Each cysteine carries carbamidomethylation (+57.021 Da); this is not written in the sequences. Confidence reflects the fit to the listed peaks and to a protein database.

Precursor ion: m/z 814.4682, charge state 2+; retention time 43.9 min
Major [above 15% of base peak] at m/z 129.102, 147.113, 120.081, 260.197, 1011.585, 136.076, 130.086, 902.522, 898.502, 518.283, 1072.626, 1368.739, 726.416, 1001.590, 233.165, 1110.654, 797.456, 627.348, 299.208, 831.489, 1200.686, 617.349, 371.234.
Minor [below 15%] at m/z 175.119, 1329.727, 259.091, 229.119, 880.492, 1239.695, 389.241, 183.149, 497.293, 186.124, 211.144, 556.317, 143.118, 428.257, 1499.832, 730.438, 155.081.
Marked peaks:
* 129.102 = y1-H2O
* 130.086 = y1-NH3
* 147.113 = y1
* 186.124 = b2
* 229.119 = internal-VE
* 259.091 = internal-EE
* 260.197 = y2
* 299.208 = b3
* 389.241 = y3
* 497.293 = b10-H2O 2+
* 518.283 = y4
* 617.349 = y5
* 627.348 = b6
* 726.416 = b7
* 730.438 = y6
* 797.456 = b8
* 831.489 = y7
* 880.492 = b9-H2O
* 898.502 = b9
* 902.522 = y8
* 1001.590 = y9
* 1011.585 = b10
* 1072.626 = y10
* 1110.654 = b11
* 1200.686 = y11
* 1239.695 = b12
* 1329.727 = y12
* 1368.739 = b13
* 1499.832 = y14
Proposed sequence: KGIEQAVATLVEEIK
Certainty: 99%
Modified residues: none; Calculated mass: 1626.9192 Da; Measured neutral mass: 1626.922 Da

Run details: Enzyme used for proteolysis: trypsin. MS2 spectra: HCD, acquired on Q Exactive HF.